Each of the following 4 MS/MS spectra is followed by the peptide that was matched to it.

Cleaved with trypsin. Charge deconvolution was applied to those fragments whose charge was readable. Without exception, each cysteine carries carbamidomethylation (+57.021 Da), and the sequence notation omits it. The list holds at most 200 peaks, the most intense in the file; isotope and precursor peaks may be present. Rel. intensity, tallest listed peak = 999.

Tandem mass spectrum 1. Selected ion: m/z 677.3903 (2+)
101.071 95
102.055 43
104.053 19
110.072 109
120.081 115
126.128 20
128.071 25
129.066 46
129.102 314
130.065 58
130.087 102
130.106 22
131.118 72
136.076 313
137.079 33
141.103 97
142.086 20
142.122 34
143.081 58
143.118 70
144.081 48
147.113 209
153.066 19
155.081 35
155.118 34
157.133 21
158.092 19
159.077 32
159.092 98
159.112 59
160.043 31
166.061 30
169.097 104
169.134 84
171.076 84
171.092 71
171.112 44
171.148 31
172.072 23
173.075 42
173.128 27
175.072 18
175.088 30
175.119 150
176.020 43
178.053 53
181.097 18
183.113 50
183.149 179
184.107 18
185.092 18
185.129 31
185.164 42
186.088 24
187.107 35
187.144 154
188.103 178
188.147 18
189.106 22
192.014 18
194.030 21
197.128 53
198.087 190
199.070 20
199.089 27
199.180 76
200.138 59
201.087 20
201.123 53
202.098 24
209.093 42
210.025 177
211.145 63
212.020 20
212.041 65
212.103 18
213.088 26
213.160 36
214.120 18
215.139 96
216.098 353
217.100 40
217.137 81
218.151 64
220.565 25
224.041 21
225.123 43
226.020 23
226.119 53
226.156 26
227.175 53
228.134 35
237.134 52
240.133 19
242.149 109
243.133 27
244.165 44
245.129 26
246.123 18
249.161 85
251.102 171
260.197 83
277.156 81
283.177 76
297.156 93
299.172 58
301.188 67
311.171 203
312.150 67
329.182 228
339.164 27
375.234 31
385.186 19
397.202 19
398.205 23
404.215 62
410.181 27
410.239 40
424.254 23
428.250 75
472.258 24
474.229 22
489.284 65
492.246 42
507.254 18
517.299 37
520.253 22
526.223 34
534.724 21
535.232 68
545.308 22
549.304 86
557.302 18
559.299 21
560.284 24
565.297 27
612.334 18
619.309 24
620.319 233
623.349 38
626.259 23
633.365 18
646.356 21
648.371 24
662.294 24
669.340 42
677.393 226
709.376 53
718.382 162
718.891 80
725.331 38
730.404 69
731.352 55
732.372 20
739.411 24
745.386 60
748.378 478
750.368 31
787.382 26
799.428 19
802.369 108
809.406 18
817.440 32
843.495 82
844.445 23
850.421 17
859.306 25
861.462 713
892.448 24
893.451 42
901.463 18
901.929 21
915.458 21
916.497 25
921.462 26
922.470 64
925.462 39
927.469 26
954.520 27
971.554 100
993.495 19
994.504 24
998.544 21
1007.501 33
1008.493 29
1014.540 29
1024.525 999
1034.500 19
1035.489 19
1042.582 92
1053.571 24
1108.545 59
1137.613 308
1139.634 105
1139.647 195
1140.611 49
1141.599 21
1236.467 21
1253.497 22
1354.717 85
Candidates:
  ITPAQLNVIADAK (high)
Annotated peaks: y1 at 147.11; y2 at 218.15; y4 at 404.22; y5 at 517.30; y7 at 730.40; y8 at 843.50; y9 at 971.55; y10 at 1042.58; y11 at 1139.65; b2 at 215.14; y1-H2O at 129.10; y1-NH3 at 130.09; y2-H2O at 200.14; y2-NH3 at 201.12; y9-NH3 at 954.52; y12-NH3^2+ at 612.33; b2-H2O at 197.13; a2 at 187.14; p^2+ at 677.39; imm Q at 101.07; y1-H2O isotope at 130.11; a2 isotope at 188.15

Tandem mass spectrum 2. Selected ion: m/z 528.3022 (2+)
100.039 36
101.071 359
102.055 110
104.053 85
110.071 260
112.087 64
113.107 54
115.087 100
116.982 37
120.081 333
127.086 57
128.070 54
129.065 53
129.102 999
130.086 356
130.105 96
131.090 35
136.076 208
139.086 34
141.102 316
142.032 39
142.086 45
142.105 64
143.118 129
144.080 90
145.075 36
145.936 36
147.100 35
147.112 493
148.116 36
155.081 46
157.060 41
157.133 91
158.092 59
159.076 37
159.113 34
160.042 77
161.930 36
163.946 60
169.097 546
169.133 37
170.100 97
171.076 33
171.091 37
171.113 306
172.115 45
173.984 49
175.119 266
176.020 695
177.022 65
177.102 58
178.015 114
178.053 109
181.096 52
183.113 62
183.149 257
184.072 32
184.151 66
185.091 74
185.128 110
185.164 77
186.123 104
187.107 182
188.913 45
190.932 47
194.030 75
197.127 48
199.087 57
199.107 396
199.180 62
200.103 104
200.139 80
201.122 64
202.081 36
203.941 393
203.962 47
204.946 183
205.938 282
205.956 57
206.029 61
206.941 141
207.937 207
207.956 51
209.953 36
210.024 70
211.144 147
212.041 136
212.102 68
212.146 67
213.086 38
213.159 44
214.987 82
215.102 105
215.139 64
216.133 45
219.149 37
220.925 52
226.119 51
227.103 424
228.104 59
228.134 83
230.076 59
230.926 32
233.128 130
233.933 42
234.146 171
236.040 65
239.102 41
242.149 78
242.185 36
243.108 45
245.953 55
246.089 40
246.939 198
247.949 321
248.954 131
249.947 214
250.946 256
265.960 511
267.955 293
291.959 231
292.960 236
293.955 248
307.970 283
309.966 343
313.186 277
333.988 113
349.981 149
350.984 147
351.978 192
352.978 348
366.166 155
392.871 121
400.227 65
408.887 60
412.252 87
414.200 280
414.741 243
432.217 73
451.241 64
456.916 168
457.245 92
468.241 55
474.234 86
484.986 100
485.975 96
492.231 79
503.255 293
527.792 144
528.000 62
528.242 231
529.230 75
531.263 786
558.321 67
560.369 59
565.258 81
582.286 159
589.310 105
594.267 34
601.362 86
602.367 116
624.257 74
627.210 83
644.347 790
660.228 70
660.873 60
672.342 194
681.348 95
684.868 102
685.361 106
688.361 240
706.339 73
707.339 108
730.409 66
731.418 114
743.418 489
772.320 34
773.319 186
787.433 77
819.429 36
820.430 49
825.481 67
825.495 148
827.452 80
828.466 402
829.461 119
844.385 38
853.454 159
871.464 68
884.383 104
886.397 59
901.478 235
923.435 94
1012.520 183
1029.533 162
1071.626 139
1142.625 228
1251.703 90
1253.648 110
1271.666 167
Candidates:
  LAQVLGGQGGR (high)
Annotated peaks: y1 at 175.12; y5 at 474.23; y6 at 531.26; y7 at 644.35; y8 at 743.42; y9 at 871.46; b2 at 185.13; b3 at 313.19; b4 at 412.25; y1-NH3 at 158.09; a2 at 157.13; imm Q at 101.07; imm R-NH3 at 112.09

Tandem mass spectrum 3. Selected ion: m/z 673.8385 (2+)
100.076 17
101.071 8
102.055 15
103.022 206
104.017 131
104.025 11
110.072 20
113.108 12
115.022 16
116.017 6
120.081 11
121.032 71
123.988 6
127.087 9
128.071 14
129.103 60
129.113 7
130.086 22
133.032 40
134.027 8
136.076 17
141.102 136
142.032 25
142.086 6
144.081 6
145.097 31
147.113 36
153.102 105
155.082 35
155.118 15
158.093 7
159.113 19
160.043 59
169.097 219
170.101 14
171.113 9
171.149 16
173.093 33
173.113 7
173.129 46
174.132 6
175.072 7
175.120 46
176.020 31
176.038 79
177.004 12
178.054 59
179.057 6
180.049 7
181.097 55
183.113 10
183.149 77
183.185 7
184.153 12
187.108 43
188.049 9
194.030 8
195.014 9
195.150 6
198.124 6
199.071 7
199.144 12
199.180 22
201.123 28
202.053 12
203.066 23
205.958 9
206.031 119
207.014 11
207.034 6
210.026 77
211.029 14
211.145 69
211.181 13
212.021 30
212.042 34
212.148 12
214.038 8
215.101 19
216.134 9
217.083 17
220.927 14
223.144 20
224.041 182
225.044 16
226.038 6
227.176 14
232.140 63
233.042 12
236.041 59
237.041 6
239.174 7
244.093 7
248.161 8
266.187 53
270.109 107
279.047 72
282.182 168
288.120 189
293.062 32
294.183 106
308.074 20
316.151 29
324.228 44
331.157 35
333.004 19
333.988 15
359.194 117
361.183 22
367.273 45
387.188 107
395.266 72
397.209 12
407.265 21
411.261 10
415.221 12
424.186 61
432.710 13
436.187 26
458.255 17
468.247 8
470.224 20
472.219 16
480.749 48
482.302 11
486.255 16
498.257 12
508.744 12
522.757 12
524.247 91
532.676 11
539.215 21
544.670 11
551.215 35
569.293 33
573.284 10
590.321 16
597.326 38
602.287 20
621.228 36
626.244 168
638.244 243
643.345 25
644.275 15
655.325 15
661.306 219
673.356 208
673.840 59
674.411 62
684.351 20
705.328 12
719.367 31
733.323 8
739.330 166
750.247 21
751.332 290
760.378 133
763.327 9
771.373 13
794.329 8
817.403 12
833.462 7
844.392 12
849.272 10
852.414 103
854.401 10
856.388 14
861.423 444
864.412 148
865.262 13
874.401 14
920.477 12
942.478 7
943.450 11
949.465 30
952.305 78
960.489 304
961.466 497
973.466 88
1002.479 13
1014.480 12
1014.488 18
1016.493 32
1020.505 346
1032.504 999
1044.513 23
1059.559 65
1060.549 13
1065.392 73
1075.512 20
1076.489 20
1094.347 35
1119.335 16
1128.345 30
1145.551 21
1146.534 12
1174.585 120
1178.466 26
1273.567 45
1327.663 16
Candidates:
  ATDVVTVHYEGR (very high)
Annotated peaks: y1 at 175.12; y2 at 232.14; y3 at 361.18; y4 at 524.25; y5 at 661.31; y6 at 760.38; y7 at 861.42; y8 at 960.49; y8^2+ at 480.75; y9 at 1059.56; y10 at 1174.59; b2 at 173.09; b3 at 288.12; b4 at 387.19; b5 at 486.26; y1-NH3 at 158.09; y5-NH3 at 644.28; y7-NH3 at 844.39; y8-H2O at 942.48; b2-H2O at 155.08; b3-H2O at 270.11; b5-H2O at 468.25; b6-H2O at 569.29; a2 at 145.10; a4 at 359.19; p^2+ at 673.84; int TDV at 316.15; int TDVV at 415.22; imm E at 102.06; imm H at 110.07; imm R at 129.11; imm Y at 136.08

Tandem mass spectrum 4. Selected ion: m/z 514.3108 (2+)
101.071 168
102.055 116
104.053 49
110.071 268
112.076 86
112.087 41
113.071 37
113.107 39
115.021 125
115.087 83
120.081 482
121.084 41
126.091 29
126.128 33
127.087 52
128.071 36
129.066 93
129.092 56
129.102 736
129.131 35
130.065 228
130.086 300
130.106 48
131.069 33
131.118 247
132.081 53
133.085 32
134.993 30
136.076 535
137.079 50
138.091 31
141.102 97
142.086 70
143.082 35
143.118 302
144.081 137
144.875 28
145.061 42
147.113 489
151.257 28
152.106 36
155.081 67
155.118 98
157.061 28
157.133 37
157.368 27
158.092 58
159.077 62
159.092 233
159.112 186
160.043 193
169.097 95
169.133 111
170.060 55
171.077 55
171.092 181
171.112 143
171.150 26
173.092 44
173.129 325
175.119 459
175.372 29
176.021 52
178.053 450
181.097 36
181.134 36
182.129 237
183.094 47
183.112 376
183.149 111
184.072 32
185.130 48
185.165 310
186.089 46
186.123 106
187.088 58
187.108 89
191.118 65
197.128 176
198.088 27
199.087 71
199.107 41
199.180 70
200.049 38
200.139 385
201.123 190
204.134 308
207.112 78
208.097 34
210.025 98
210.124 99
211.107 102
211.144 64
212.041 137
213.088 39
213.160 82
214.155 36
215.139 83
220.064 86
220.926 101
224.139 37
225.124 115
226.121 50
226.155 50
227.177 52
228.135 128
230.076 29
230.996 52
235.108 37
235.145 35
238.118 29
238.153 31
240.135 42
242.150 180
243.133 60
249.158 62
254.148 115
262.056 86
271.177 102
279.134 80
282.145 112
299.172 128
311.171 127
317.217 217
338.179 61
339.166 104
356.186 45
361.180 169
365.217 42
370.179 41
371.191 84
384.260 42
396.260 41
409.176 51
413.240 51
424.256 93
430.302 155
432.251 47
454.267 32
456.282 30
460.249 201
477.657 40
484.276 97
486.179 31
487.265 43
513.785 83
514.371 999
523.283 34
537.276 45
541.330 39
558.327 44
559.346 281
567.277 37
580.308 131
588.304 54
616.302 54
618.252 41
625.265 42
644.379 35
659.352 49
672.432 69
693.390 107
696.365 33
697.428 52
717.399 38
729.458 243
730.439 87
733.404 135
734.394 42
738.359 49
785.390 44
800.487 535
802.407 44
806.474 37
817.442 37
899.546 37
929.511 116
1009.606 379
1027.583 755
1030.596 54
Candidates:
  QVAGIELLGK (very high)
Annotated peaks: y1 at 147.11; y2 at 204.13; y3 at 317.22; y4 at 430.30; y5 at 559.35; y6 at 672.43; y8 at 800.49; b2 at 228.14; b3 at 299.17; y1-H2O at 129.10; y1-NH3 at 130.09; y2-H2O at 186.12; y2-NH3 at 187.11; y5-H2O at 541.33; b2-H2O at 210.12; b2-NH3 at 211.11; b3-NH3 at 282.15; b4-H2O at 338.18; b4-NH3 at 339.17; b6-H2O at 580.31; b7-H2O at 693.39; b8-H2O at 806.47; a1 at 101.07; a2 at 200.14; a3 at 271.18; int AGI at 242.15; int AGIE at 371.19; int GIEL at 413.24; imm E at 102.06